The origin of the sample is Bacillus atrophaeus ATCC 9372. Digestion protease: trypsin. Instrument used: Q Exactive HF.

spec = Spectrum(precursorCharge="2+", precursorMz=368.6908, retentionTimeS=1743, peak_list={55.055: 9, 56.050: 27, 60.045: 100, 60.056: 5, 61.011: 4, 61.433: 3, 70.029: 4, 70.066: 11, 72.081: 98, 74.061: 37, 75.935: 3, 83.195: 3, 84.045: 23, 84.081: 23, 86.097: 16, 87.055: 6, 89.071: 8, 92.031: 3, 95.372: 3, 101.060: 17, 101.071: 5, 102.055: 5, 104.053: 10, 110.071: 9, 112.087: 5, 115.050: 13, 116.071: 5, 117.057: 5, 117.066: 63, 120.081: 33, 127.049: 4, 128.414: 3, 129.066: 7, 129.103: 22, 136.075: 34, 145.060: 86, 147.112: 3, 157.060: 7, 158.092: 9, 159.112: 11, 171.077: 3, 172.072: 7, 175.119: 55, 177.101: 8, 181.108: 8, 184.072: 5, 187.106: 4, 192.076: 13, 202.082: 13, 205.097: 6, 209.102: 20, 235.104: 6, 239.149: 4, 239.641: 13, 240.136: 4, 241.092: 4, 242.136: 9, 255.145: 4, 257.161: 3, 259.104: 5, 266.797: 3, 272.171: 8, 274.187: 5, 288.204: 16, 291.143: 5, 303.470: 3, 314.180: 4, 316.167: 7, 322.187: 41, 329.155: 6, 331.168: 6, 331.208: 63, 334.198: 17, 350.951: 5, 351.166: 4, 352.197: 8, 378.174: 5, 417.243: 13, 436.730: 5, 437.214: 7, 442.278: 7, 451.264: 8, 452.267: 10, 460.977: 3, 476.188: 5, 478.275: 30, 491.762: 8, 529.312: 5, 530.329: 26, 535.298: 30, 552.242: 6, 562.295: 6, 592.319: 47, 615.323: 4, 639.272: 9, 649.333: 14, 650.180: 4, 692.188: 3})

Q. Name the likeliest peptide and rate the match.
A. SGGGFGVR (99%)

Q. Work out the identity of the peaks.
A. [(60.05, "a1"), (72.08, "Imm-V"), (87.06, "int(GG-CO)"), (112.09, "Imm-R-NH3"), (115.05, "int(GG)"), (117.07, "a2"), (120.08, "Imm-F"), (127.05, "b2-H2O"), (145.06, "b2"), (158.09, "y1-NH3"), (172.07, "int(GGG)"), (175.12, "y1"), (177.10, "int(GF-CO)"), (184.07, "b3-H2O"), (202.08, "b3"), (205.10, "int(GF)"), (239.64, "y4++"), (241.09, "b4-H2O"), (257.16, "y2-NH3"), (259.10, "b4"), (274.19, "y2"), (314.18, "y3-NH3"), (331.21, "y3"), (478.28, "y4"), (535.30, "y5"), (592.32, "y6")]